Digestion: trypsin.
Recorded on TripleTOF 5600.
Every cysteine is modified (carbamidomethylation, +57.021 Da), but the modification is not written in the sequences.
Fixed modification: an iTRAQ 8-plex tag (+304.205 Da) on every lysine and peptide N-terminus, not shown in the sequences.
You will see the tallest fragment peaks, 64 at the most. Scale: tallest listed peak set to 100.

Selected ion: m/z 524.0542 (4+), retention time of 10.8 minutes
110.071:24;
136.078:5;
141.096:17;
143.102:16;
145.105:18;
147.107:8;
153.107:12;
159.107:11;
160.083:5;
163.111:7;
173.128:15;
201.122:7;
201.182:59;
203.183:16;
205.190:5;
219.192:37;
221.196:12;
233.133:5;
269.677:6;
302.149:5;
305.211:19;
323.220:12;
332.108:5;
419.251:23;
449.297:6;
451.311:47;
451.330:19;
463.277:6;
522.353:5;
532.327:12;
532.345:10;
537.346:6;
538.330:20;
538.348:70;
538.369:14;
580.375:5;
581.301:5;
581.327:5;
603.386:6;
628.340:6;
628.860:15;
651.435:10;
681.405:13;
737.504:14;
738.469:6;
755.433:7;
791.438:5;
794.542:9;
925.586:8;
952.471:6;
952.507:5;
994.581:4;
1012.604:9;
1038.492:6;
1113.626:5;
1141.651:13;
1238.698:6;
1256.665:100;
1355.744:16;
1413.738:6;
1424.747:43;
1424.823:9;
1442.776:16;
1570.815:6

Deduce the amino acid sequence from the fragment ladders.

The precursor, m/z 524.0542 with charge state 4+, has neutral mass 2092.188 Da.

Reading the y ions from the C-terminus, with water plus a proton (19.018) as the start:
y1 451.311: +432.293 = K(+304.21)
y2 538.348: +87.037 = S
y3 651.435: +113.087 = L/I
y4 738.469: +87.034 = S
Subtracting the last y ion from MH+: 1354.73 = a gap, left open

b ladder as read from the N-terminus, with a proton (1.007) as the base:
b1 737.504: +736.497 = K(+304.21) with the terminal +304.21
b2 794.542: +57.038 = G
b3 925.586: +131.044 = M
b4 1012.604: +87.018 = S
b5 1141.651: +129.047 = E
b6 1256.665: +115.014 = D
b7 1355.744: +99.079 = V
b8 1442.776: +87.032 = S
Step from the final b ion to the whole peptide (MH+ - H2O): 632.41 = a gap, left open

The peptide matched here is KGMSEDVSISK; its mass is calculated as 2092.197 Da. The masses do not tell L from I, so that choice is not read from the ladders.

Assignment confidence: 99%
Peak labels: 173.128 is SI-CO internal | 201.122 is SI internal | 269.677 is y2 2+ | 305.211 is whole tag | 332.108 is SED internal | 451.311 is y1 | 538.348 is y2 | 651.435 is y3 | 737.504 is b1 | 738.469 is y4 | 794.542 is b2 | 925.586 is b3 | 994.581 is b4-H2O | 1012.604 is b4 | 1141.651 is b5 | 1256.665 is b6 | 1355.744 is b7 | 1424.747 is b8-H2O | 1442.776 is b8